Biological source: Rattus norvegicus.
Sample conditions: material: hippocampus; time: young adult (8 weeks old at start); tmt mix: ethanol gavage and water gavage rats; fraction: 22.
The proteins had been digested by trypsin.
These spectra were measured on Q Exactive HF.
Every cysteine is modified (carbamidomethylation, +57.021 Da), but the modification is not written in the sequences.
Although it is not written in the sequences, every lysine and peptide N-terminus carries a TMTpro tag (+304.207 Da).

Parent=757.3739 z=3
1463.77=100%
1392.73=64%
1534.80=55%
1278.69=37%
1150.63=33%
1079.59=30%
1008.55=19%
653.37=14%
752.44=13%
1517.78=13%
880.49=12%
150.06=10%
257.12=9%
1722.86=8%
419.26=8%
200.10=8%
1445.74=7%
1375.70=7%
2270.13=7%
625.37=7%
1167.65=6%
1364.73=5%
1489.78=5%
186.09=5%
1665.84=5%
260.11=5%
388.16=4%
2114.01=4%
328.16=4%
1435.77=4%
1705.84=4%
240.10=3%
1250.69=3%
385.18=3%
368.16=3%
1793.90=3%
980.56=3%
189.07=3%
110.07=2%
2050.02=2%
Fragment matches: 110.07: H immonium | 150.06: y_1 | 186.09: internal-NA | 189.07: internal-MG | 200.10: internal-QA | 257.12: internal-QQ | 260.11: y_3-H2O | 328.16: internal-QQA | 385.18: internal-AAQN | 388.16: y_4-H2O | 419.26: b_1 | 625.37: a_3 | 653.37: b_3 | 752.44: b_4 | 880.49: b_5 | 980.56: a_6 | 1008.55: b_6 | 1079.59: b_7 | 1150.63: b_8 | 1250.69: a_9 | 1278.69: b_9 | 1364.73: a_10 | 1375.70: b_10-NH3 | 1392.73: b_10 | 1435.77: a_11 | 1463.77: b_11 | 1517.78: b_12-NH3 | 1534.80: b_12 | 1665.84: b_13 | 1705.84: b_14-NH3 | 1722.86: b_14 | 1793.90: b_15 | 2050.02: b_18
Interpretation: NPHVQQAAQNAAMGAAQGAM
Confidence: 99%
Modifications: only the fixed ones
Molecular formula: C87[13C]7H153N29[15N]2O30S2
Theoretical neutral mass: 2269.1017 Da
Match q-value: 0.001
Measured neutral mass: 2269.100 Da
Peptide ends: one end was not made by the enzyme